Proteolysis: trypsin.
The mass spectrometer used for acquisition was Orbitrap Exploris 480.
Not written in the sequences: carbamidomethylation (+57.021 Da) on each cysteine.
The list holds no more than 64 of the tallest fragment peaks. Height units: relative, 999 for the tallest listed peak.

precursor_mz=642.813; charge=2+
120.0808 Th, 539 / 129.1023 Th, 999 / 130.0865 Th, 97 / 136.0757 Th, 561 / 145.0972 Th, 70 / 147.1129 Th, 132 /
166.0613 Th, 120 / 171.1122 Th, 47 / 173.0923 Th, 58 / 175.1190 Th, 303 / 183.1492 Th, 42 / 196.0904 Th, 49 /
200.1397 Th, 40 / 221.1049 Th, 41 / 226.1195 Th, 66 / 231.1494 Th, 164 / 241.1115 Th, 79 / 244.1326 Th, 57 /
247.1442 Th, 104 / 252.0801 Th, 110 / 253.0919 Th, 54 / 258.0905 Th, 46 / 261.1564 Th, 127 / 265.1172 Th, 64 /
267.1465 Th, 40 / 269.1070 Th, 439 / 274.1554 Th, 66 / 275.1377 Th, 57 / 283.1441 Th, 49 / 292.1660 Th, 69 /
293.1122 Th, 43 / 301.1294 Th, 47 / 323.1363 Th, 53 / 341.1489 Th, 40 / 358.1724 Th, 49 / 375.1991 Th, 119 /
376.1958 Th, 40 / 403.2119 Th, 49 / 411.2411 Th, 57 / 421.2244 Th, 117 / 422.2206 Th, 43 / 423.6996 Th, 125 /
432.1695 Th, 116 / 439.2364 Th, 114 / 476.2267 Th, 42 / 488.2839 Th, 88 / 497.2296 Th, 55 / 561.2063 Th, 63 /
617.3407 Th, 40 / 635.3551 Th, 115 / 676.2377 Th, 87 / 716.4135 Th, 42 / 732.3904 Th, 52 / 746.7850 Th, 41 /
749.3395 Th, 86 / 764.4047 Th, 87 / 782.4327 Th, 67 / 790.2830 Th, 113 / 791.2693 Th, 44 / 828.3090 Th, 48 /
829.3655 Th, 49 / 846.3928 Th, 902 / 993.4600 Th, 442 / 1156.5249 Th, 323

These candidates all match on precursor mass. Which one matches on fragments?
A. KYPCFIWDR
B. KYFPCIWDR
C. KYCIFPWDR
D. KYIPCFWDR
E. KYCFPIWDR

KYFPCIWDR, choice B. The b and y ions that match come to 6 for A, 10 for B, 7 for C, 6 for D and 6 for E.

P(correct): 99%
Assigned peaks: imm(F) = 120.0808 | imm(Y) = 136.0757 | y1 = 175.1190 | internal PC = 258.0905 | b2-H2O = 274.1554 | b2-NH3 = 275.1377 | b2 = 292.1660 | a3 = 411.2411 | b3-H2O = 421.2244 | y6++ = 423.6996 | b3 = 439.2364 | y3 = 476.2267 | y7++ = 497.2296 | y5 = 749.3395 | y6-NH3 = 829.3655 | y6 = 846.3928 | y7 = 993.4600 | y8 = 1156.5249